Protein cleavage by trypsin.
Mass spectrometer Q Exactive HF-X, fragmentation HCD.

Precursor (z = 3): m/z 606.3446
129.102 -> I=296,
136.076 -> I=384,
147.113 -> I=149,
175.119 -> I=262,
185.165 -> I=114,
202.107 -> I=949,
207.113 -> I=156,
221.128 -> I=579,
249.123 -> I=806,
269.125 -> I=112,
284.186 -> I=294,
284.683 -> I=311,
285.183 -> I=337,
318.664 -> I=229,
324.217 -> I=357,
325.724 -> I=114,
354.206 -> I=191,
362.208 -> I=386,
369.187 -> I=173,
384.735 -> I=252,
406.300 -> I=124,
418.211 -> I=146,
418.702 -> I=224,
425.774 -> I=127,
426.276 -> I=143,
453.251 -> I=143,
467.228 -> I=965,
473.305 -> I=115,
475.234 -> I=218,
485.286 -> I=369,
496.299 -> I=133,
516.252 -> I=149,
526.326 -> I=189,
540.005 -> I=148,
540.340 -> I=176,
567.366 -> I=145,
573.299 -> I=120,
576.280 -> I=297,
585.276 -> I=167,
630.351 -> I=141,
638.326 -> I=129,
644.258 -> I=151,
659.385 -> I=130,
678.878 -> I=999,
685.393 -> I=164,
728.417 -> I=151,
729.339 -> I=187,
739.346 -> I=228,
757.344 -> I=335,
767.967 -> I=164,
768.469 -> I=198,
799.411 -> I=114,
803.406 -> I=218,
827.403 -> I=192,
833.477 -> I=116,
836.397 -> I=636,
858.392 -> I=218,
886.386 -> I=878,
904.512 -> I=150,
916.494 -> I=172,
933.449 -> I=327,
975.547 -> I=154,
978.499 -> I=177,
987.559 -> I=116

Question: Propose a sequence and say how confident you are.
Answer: TFIVPGGGLAASHLHLAR 0.99

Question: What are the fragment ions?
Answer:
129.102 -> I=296 n/a,
136.076 -> I=384 n/a,
147.113 -> I=149 n/a,
175.119 -> I=262 y1,
185.165 -> I=114 n/a,
202.107 -> I=949 n/a,
207.113 -> I=156 n/a,
221.128 -> I=579 a2,
249.123 -> I=806 b2,
269.125 -> I=112 internal PGGG,
284.186 -> I=294 n/a,
284.683 -> I=311 n/a,
285.183 -> I=337 n/a,
318.664 -> I=229 n/a,
324.217 -> I=357 n/a,
325.724 -> I=114 n/a,
354.206 -> I=191 n/a,
362.208 -> I=386 b3,
369.187 -> I=173 n/a,
384.735 -> I=252 n/a,
406.300 -> I=124 n/a,
418.211 -> I=146 n/a,
418.702 -> I=224 n/a,
425.774 -> I=127 n/a,
426.276 -> I=143 n/a,
453.251 -> I=143 n/a,
467.228 -> I=965 n/a,
473.305 -> I=115 n/a,
475.234 -> I=218 n/a,
485.286 -> I=369 n/a,
496.299 -> I=133 y4,
516.252 -> I=149 n/a,
526.326 -> I=189 n/a,
540.005 -> I=148 n/a,
540.340 -> I=176 n/a,
567.366 -> I=145 n/a,
573.299 -> I=120 n/a,
576.280 -> I=297 n/a,
585.276 -> I=167 n/a,
630.351 -> I=141 y13^2+,
638.326 -> I=129 n/a,
644.258 -> I=151 n/a,
659.385 -> I=130 n/a,
678.878 -> I=999 y14^2+,
685.393 -> I=164 n/a,
728.417 -> I=151 y15^2+,
729.339 -> I=187 n/a,
739.346 -> I=228 n/a,
757.344 -> I=335 n/a,
767.967 -> I=164 n/a,
768.469 -> I=198 n/a,
799.411 -> I=114 n/a,
803.406 -> I=218 n/a,
827.403 -> I=192 n/a,
833.477 -> I=116 y7,
836.397 -> I=636 n/a,
858.392 -> I=218 n/a,
886.386 -> I=878 n/a,
904.512 -> I=150 y8,
916.494 -> I=172 n/a,
933.449 -> I=327 n/a,
975.547 -> I=154 y9,
978.499 -> I=177 n/a,
987.559 -> I=116 n/a

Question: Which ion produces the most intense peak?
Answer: For m/z 678.878, the assignment is y14^2+: the last 14 residues (PGGGLAASHLHLAR), charge 2+.

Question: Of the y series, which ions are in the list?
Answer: y1, y4, y7, y8, y9, y13, y14 and y15.

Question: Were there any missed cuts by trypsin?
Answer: No.